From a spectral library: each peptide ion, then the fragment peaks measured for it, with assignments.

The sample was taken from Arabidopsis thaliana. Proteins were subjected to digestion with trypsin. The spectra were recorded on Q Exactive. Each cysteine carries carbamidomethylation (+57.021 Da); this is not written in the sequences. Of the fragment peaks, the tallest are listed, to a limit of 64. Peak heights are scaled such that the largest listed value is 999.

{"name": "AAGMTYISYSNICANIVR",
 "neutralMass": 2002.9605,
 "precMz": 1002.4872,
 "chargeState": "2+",
 "peakList": [[1296.630,999,"y11"],[1209.596,414,"y10"],[1409.725,405,"y12"],[1046.539,322,"y9"],[1572.780,310,"y13"],[732.382,215,"y6"],[200.102,130,"b3"],[175.119,120,"y1"],[1673.837,114,"y14"],[432.188,86,"b5"],[1299.624,84],[255.144,82],[343.142,77],[237.123,72],[711.286,64],[734.385,64],[378.203,61,"internal TYI"],[484.279,60,"y4-NH3"],[356.060,58],[283.141,56],[203.121,51],[294.400,50],[176.257,48],[234.301,43],[170.541,39],[150.224,34],[168.070,31]]}
Match probability: 0.99

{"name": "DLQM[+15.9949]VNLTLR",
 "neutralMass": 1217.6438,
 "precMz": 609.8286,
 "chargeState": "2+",
 "peakList": [[86.097,999,"L/I immonium"],[201.123,870,"a2"],[355.069,525],[89.060,442],[133.086,431],[616.378,430,"y5"],[101.071,371,"Q immonium"],[715.446,356,"y6"],[798.479,338,"y7-CH4SO"],[239.094,240],[389.250,181,"y3"],[486.768,166,"y8-H2O^2"],[299.061,161],[926.537,161,"y8-CH4SO"],[229.118,156,"b2"],[175.119,156,"y1"],[159.112,155],[416.195,145],[187.143,144,"internal LT-CO"],[909.515,138],[129.102,135],[285.008,129],[357.178,127,"b3"],[259.074,112],[862.488,110,"y7"],[110.072,102],[215.139,100,"internal LT"],[120.081,96],[186.123,86,"internal VN-CO"],[454.767,84],[502.335,81,"y4"],[183.149,77],[167.055,76],[91.058,76],[217.082,75],[136.075,73],[147.112,58],[214.118,47,"internal VN"],[288.204,46,"y2"],[487.263,43,"y8-NH3^2"],[195.076,42],[418.994,41],[177.112,39],[87.045,38],[142.122,19]]}
Match probability: 0.99